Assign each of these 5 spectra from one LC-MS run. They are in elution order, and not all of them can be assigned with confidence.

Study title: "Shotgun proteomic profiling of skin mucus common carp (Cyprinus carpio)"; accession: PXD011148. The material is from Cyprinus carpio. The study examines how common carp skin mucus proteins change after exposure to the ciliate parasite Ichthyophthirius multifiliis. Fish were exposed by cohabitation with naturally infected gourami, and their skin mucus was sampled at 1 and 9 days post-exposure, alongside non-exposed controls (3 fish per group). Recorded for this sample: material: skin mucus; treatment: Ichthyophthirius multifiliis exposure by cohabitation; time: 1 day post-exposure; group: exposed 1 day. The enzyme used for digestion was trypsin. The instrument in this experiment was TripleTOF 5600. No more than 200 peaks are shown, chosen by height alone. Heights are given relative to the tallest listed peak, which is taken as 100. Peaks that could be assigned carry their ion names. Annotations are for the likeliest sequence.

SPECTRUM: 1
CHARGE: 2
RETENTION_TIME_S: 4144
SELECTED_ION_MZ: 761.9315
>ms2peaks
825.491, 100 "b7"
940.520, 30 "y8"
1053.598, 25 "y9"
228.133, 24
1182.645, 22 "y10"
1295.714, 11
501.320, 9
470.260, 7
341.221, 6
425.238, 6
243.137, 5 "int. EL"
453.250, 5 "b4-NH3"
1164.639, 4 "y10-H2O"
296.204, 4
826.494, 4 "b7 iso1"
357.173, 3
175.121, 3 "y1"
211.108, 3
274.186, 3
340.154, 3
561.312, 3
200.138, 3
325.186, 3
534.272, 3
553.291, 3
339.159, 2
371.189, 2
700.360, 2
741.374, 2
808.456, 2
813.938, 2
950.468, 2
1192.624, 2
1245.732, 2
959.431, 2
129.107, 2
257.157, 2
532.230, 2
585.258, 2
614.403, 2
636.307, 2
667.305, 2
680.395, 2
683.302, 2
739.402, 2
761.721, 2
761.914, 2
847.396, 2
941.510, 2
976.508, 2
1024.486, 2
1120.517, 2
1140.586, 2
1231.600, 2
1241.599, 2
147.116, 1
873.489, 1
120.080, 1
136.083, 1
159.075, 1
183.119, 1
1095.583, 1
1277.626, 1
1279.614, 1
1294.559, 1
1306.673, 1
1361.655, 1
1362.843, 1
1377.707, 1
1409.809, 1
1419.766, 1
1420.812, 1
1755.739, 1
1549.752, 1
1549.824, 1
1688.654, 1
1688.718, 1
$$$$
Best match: RIAELELHLAMAR (confidence 60%)

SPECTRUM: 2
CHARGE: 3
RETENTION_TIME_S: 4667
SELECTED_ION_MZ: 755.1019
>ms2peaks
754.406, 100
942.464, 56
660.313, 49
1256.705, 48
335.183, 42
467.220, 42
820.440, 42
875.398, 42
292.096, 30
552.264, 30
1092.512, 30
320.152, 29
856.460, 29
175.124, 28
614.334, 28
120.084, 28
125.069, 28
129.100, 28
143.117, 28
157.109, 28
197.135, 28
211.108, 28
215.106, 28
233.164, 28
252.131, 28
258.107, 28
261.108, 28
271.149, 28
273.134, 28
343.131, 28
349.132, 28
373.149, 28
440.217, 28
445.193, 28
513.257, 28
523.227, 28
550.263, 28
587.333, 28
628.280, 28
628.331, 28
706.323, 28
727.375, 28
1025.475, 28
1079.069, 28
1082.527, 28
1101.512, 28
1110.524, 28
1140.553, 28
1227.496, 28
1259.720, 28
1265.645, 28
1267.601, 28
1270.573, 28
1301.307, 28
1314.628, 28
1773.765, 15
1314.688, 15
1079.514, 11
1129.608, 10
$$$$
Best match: unidentified

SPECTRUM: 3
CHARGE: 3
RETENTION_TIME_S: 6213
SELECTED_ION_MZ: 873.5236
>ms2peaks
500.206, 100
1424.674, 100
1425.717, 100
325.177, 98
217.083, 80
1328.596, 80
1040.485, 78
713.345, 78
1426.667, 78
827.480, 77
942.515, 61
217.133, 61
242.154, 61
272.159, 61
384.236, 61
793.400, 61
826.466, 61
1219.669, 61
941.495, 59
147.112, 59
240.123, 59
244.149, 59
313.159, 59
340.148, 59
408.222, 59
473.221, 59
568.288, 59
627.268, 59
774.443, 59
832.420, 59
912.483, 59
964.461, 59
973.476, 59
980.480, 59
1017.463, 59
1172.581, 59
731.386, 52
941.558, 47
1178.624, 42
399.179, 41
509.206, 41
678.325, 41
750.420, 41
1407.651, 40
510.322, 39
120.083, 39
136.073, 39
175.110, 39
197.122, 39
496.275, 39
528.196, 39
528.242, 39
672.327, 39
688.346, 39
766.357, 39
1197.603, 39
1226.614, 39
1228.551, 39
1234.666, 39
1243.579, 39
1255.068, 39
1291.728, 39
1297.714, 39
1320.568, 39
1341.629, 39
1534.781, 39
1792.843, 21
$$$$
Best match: no peptide assigned

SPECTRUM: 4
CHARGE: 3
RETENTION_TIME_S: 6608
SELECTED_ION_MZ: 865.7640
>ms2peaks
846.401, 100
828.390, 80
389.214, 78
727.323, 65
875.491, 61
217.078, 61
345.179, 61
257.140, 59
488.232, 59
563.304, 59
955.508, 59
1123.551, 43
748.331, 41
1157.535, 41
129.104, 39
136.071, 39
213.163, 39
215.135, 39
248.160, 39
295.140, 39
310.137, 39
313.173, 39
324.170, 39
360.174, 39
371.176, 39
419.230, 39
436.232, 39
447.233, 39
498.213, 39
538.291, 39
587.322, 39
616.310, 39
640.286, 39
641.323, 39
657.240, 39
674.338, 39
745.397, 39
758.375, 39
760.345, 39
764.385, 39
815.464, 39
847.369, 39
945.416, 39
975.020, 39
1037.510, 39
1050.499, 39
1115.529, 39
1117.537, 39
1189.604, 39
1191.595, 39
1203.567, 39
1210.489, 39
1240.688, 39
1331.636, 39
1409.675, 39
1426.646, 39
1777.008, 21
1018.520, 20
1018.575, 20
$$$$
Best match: unassigned

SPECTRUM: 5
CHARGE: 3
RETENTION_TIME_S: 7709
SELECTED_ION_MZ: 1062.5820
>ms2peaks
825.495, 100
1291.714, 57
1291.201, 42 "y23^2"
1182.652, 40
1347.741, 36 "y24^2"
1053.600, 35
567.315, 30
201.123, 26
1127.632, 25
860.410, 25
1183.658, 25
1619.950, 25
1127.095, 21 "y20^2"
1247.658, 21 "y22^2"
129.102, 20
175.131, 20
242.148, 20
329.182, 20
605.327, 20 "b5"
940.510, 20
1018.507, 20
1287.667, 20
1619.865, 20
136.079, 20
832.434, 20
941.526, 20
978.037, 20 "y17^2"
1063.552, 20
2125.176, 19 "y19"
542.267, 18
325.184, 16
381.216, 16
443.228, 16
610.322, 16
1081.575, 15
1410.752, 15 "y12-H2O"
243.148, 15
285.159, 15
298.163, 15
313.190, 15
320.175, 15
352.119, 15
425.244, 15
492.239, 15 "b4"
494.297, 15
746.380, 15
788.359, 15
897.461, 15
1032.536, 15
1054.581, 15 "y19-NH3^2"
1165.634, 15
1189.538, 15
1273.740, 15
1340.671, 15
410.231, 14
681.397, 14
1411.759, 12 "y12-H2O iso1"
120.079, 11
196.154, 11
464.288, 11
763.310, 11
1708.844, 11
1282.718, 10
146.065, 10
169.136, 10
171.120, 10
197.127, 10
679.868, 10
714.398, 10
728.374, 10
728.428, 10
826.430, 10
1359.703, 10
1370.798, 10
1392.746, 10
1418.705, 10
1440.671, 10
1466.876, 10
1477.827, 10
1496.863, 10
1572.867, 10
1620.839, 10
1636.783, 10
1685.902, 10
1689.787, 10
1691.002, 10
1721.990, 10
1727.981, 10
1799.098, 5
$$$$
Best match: YSIQLSQLQAVINGLEAELSQVRIDIER (confidence 60%)